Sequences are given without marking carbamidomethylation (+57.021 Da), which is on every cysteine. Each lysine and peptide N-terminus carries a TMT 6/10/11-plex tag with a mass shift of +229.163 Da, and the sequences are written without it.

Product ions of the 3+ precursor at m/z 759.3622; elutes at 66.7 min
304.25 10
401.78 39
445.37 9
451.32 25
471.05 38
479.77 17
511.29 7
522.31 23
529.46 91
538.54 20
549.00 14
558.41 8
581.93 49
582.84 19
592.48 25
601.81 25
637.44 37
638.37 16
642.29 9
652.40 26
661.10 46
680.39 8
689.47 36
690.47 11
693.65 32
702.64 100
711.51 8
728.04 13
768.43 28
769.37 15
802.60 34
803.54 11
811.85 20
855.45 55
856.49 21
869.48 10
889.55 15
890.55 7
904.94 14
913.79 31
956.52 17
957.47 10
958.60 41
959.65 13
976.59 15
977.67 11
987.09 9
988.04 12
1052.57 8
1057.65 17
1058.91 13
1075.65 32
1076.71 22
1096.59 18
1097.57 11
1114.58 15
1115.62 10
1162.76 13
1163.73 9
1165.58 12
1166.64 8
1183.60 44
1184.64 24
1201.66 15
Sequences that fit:
* VNDMLSSVSGTTSMDAFER [confident]
Formula: C91[13C]4H155N24[15N]O35S2
Calculated monoisotopic mass: 2275.0663 Da
Error: -0.7 ppm
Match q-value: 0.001
From protein: PspA/IM30 family protein (PECAL_2P07960, A0A8J2SJN9)
Location: 190-208
Organism: Pelagomonas calceolata
Neutral mass: 2275.065 Da
Peak labels:
702.64 → b(12)-H2O++
529.46 → y(9)++
855.45 → y(7)+
581.93 → b(9)++
661.10 → b(11)++
958.60 → b(7)-H2O+
637.44 → y(5)+
689.47 → b(4)+
802.60 → b(5)+
1075.65 → b(8)+
913.79 → b(16)++
768.43 → y(6)+
592.48 → y(11)-H2O++
451.32 → y(3)+
522.31 → y(4)+
1076.71 → b(8)+ isotope
856.49 → y(7)+ isotope
1096.59 → y(10)-H2O+
956.52 → y(8)+
1057.65 → b(8)-H2O+ or y(9)+
638.37 → y(5)+ isotope
889.55 → b(6)+
1114.58 → y(10)+
1201.66 → y(11)+ or b(10)-H2O+
769.37 → y(6)+ isotope
976.59 → b(7)+
549.00 → y(10)-H2O++
1162.76 → b(9)+
959.65 → b(7)-H2O+ isotope
1097.57 → y(10)-H2O+ isotope
803.54 → b(5)+ isotope
977.67 → b(7)+ isotope
690.47 → b(4)+ isotope
957.47 → y(8)+ isotope
304.25 → y(2)+
1115.62 → y(10)+ isotope
987.09 → b(17)++
1163.73 → b(9)+ isotope
558.41 → b(3)+
711.51 → b(12)++
890.55 → b(6)+ isotope

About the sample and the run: The sample originates from Pelagomonas calceolata. Sample conditions: strain: CCMP1756; material: cells; medium: Aquil synthetic seawater; mixed conditions: iron replete, deplete and resupply at high and low light, day and night, plus pooled reference; fraction: 10. Peptides were generated by digestion with trypsin. Measured on LTQ Orbitrap Velos (CID). MS2 resolution: low (0.5 m/z tolerance).